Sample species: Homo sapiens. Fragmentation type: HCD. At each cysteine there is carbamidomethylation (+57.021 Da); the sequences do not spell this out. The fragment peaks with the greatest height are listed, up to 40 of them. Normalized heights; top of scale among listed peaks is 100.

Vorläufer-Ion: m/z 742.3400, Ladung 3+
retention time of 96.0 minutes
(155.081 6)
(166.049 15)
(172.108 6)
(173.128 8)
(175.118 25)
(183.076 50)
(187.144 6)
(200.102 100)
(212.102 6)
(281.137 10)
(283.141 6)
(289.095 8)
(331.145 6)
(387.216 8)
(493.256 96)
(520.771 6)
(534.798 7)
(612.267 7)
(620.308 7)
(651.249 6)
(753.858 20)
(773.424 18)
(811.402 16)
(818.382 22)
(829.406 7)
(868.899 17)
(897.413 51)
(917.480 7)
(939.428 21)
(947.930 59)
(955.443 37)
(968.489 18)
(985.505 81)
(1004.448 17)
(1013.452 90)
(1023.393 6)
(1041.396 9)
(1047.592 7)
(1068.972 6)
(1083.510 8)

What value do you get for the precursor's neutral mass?
Using (m/z − 1.00728) × 3, the mass is 2223.998 Da.

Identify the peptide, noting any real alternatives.
AQMTGTEFMQDPDEEALRR (prob. 99%)

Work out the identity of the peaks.
172.108  a2
175.118  y1
183.076  b2-NH3
200.102  b2
331.145  b3
387.216  y6 2+
493.256  y8 2+
753.858  y12 2+
773.424  y6
818.382  y13 2+
868.899  y14 2+
897.413  y15 2+
939.428  y16-NH3 2+
947.930  y16 2+
968.489  y8-NH3
985.505  y8
1004.448  y17-H2O 2+
1013.452  y17 2+
1068.972  y18-NH3 2+
1083.510  y9-NH3

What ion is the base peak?
The signal at m/z 200.102 corresponds to b2, namely the first 2 residues (AQ), charge 1+.

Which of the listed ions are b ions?
b2 and b3.

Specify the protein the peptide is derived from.
LIM domain-binding protein 3 (LDB3, O75112), residues 279 to 297.

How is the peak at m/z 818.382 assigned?
Ion y13 2+ is the peak at m/z 818.382: the last 13 residues (EFMQDPDEEALRR), charge 2+.